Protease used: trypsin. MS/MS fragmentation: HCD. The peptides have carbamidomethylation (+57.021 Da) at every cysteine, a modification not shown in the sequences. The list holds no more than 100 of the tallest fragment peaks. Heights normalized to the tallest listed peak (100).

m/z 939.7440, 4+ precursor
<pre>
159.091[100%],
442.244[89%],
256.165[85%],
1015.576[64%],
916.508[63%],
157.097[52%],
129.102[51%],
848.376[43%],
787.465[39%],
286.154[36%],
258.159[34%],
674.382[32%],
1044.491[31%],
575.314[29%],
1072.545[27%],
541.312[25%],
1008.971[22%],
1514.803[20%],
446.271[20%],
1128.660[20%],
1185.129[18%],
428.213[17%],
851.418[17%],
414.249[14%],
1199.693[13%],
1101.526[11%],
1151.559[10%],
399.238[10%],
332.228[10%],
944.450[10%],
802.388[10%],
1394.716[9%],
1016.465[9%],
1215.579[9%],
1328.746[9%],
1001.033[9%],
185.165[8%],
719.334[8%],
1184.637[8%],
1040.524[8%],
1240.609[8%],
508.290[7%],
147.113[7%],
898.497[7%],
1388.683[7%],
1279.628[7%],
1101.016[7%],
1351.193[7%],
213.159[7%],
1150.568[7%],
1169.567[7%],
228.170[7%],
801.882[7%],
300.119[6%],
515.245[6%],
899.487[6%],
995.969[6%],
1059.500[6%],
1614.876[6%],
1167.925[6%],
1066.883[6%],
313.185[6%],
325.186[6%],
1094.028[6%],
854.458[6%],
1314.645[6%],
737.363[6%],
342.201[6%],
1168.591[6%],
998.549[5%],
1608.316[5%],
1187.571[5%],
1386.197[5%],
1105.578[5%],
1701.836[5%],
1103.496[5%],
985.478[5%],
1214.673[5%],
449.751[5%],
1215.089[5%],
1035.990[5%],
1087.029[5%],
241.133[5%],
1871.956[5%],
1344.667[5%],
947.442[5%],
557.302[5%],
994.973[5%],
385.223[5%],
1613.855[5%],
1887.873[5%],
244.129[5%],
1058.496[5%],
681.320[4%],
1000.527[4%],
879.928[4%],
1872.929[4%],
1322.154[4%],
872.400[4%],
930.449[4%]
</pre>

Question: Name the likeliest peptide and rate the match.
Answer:
1. (carb)-LVWVPSDKSGFEPASLKEEVGEEAIVELVENGKK | 0.99

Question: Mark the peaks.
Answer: a1 = 129.102; y1 = 147.113; b1 = 157.097; Imm-W = 159.091; int. IV-CO = 185.165; int. IV = 213.159; a2 = 228.170; int. DK = 244.129; b2 = 256.165; int. VW-CO = 258.159; int. VW = 286.154; int. PSD = 300.119; y3 = 332.228; int. IVE = 342.201; int. VWV = 385.223; a3 = 414.249; int. PSDK = 428.213; b3 = 442.244; y4 = 446.271; y8-H2O++ = 449.751; y9++ = 508.290; int. PSDKS = 515.245; b4 = 541.312; y5-H2O = 557.302; y5 = 575.314; y6 = 674.382; y7 = 787.465; y8-H2O = 898.497; y8-NH3 = 899.487; y8 = 916.508; y9-NH3 = 998.549; y18++ = 1000.527; y18++ iso1 = 1001.033; y9 = 1015.576; y30+++ = 1072.545; y31+++ = 1105.578; y10 = 1128.660; y22++ = 1184.637; y22++ iso1 = 1185.129; y11 = 1199.693; b24++ = 1314.645; y12 = 1328.746; y25++ = 1351.193; y26-NH3++ = 1386.197; b12 = 1388.683; y26++ = 1394.716; y14 = 1514.803; y30++ = 1608.316; y17 = 1871.956

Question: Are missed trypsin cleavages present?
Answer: Cleavage did not occur after K8, K17 and K33; the total is 3.